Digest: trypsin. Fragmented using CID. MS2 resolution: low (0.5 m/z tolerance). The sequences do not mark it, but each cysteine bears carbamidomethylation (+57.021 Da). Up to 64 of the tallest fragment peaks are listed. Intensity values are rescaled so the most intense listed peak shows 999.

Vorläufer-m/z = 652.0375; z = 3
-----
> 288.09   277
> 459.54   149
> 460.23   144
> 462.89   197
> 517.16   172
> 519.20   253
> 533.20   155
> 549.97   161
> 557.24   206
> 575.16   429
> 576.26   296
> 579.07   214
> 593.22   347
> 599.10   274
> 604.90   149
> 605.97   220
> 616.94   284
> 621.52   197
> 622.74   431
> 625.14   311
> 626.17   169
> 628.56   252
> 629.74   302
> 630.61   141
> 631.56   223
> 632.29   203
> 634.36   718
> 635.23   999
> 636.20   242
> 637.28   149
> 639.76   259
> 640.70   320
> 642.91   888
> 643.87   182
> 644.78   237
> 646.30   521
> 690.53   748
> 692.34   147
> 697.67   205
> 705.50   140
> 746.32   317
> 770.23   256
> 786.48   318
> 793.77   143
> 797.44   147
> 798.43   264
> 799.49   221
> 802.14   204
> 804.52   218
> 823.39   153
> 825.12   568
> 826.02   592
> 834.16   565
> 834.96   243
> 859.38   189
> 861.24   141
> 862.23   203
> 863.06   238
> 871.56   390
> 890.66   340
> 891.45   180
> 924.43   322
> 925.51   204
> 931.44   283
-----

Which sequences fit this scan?
VIGIASGVAGVIDGVADTAIR
Confidence: 99%
Lower-ranked matches: none close

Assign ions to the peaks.
- y2, 288.09
- y4, 460.23
- y5, 575.16
- y6, 646.30
- y13^2+, 629.74
- y17^2+, 786.48
- y19^2+, 871.56
- b11, 924.43
- b11^2+, 462.89
- b12^2+, 519.20
- b16^2+, 690.53
- b18^2+, 798.43
- b19^2+, 834.16
- b20^2+, 890.66
- y5-H2O, 557.24
- b11 iso1, 925.51